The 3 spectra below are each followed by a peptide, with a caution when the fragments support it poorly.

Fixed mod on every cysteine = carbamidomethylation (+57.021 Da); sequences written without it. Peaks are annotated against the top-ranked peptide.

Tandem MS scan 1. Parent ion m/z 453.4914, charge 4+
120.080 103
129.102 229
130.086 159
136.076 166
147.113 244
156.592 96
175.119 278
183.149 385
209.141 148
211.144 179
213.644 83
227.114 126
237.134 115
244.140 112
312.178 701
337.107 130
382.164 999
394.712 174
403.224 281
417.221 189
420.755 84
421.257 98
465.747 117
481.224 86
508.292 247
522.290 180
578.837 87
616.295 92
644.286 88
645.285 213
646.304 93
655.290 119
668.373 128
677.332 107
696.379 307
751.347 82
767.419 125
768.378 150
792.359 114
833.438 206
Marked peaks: y2 at 312.178; b7 at 696.379; y1 at 175.119; b5-NH3 at 508.292; b8 at 833.438; b8++ at 417.221; b10++ at 522.290; y6 at 768.378; b2-NH3 at 227.114; y5 at 655.290; b9++ at 465.747; b2 at 244.140; y2++ at 156.592; b11++ at 578.837; y6-NH3 at 751.347
Call: SRPLANGHPILNNN(+0.98)HR (0.95)
Intensity explained: 39%
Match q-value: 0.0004
Protein match: Ceramide synthase 2 (CERS2, Q96G23)
Organism: Homo sapiens
Observed mass: 1809.936 Da
Residues whose order the peaks leave open: S1-R2, P3-G7, N12-N14

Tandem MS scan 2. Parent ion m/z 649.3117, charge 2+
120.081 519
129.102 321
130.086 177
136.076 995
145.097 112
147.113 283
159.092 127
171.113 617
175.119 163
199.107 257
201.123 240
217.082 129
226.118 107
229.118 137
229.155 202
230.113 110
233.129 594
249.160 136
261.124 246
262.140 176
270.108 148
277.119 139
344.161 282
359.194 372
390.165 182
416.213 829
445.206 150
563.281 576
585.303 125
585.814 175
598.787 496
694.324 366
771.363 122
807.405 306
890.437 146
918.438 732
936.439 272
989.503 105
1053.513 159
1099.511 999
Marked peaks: y9 at 1099.511; immonium Y at 136.076; y4 at 416.213; y8-H2O at 918.438; a2 at 171.113; int. PY-CO at 233.129; y5 at 563.281; immonium F at 120.081; y10++ at 598.787; y3 at 359.194; y6 at 694.324; y1-H2O at 129.102; y7 at 807.405; y1 at 147.113; b3-H2O at 344.161; y8 at 936.439; b2 at 199.107; int. PY at 261.124; int. PYT(+27.99) at 390.165; y1-NH3 at 130.086; y2 at 262.140; int. GPD at 270.108
Call: TPYT(+27.99)IMFGPDK (0.90)
Intensity explained: 79%
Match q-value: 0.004
Protein match: Calnexin (CANX, P27824)
Organism: Homo sapiens
Observed mass: 1296.609 Da
Residues whose order the peaks leave open: none

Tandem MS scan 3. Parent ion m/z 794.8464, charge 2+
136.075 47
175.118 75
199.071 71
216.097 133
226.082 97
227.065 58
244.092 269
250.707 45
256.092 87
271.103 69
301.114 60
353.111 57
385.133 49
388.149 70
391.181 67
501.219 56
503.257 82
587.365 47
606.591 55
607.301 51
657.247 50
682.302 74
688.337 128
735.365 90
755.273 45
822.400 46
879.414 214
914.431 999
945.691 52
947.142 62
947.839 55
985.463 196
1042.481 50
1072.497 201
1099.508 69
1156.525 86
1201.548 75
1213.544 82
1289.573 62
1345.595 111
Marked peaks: y8 at 914.431; b2 at 244.092; y10 at 1072.497; y9 at 985.463; a2 at 216.097; y6 at 688.337; y13 at 1345.595; b2-H2O at 226.082; y4 at 503.257; y1 at 175.118; y11 at 1201.548; b4 at 388.149; b3 at 301.114; b2-NH3 at 227.065; b7-H2O at 657.247
Call: NEGSESAPEGQAQQ(+0.98)R (0.50); alternatively NEGSESAPEGQAQ(+0.98)QR (0.45)
Protein match: Y-box-binding protein 1 (YBX1, P67809)
Organism: Homo sapiens
Observed mass: 1587.678 Da

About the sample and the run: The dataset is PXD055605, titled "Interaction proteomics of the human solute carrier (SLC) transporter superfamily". Source species: Homo sapiens. Sample conditions: strain: HEK 293 Jump In T-REx; material: cells; genotype: overexpression of strep-HA-tagged SLC15A3; treatment: doxycycline induction; dose: 1 µg/mL doxycycline; time: 24 h induction; medium: high-glucose DMEM with 10% FBS; extract: StrepTactin affinity purification. Proteins were subjected to digestion with trypsin. The fragmentation method was HCD, and the measurements were made on Q Exactive.